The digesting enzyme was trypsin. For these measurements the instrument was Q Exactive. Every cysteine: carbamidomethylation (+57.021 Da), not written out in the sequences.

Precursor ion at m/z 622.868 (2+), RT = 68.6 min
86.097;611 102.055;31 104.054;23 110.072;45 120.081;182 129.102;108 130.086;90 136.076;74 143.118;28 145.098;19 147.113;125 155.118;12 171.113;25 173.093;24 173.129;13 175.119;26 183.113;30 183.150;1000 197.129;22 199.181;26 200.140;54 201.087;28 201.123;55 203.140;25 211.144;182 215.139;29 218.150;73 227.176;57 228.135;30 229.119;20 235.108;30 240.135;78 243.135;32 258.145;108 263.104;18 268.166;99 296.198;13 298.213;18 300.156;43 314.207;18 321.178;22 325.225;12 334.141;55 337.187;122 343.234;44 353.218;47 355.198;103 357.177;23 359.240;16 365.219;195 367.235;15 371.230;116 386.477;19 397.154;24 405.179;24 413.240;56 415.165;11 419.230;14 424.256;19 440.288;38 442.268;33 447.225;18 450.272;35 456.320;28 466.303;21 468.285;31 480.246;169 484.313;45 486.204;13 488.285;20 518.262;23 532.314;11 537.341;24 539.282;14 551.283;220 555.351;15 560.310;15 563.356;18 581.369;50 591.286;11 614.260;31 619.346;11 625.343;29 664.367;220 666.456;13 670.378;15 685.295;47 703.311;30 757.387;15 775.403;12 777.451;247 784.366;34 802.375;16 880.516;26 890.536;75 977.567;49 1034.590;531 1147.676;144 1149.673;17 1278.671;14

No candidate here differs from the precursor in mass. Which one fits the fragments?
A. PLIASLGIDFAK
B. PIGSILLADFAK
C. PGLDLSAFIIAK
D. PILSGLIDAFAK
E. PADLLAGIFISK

PIGSILLADFAK (B). b and y ions with a match: 8 for A, 17 for B, 5 for C, 12 for D and 2 for E.

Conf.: 99%
Annotated peaks: 86.10 = immonium L/I, 120.08 = immonium F, 129.10 = y_1-H2O, 130.09 = y_1-NH3, 143.12 = internal-IG-CO, 147.11 = y_1, 171.11 = internal-IG, 183.15 = a_2, 199.18 = internal-IL-CO, 200.14 = y_2-H2O, 201.12 = y_2-NH3, 211.14 = b_2, 218.15 = y_2, 227.18 = internal-IL, 235.11 = internal-DF-CO, 240.14 = internal-IGS-H2O, 258.15 = internal-IGS, 263.10 = internal-DF, 268.17 = b_3, 296.20 = internal-SIL-H2O, 298.21 = internal-LLA, 300.16 = internal-LAD, 314.21 = internal-SIL, 334.14 = internal-ADF, 337.19 = b_4-H2O, 355.20 = b_4, 365.22 = y_3, 371.23 = internal-IGSI, 405.18 = internal-ADFA, 413.24 = internal-LLAD, 440.29 = a_5, 447.23 = internal-LADF, 450.27 = b_5-H2O, 468.29 = b_5, 480.25 = y_4, 551.28 = y_5, 563.36 = b_6-H2O, 581.37 = b_6, 664.37 = y_6, 777.45 = y_7, 880.52 = b_9, 890.54 = y_8, 977.57 = y_9, 1034.59 = y_10, 1147.68 = y_11